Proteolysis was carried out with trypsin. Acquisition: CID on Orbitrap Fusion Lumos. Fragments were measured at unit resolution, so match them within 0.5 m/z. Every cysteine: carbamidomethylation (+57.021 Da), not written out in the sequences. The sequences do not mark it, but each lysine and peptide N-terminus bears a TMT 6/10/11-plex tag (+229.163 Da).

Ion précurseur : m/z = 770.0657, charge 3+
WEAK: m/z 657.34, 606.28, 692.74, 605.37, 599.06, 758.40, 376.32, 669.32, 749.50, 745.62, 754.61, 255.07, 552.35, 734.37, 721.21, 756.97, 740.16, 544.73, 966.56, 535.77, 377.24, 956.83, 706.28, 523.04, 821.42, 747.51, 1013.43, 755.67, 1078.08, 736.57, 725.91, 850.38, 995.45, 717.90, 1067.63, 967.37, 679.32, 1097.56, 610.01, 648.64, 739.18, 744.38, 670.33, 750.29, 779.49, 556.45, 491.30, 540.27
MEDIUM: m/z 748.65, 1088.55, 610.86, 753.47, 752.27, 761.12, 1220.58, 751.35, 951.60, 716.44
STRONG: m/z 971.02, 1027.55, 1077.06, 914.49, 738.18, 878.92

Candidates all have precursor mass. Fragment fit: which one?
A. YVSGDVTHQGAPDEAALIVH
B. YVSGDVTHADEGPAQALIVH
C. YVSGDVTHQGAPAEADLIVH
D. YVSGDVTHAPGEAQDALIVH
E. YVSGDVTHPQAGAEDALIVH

E.

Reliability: 99%
Peak identities:
971.02 → b17++
1027.55 → b18++
1077.06 → b19++
914.49 → b16++
878.92 → b15++
1088.55 → b8
610.86 → y12++
1220.58 → y12
751.35 → b5
951.60 → b7
657.34 → b10++
606.28 → y18+++
692.74 → b11++
376.32 → b5++
255.07 → y2
552.35 → y5
756.97 → b13++
544.73 → b8++
821.42 → b14++
850.38 → b6
995.45 → y10
679.32 → y13++
779.49 → y15++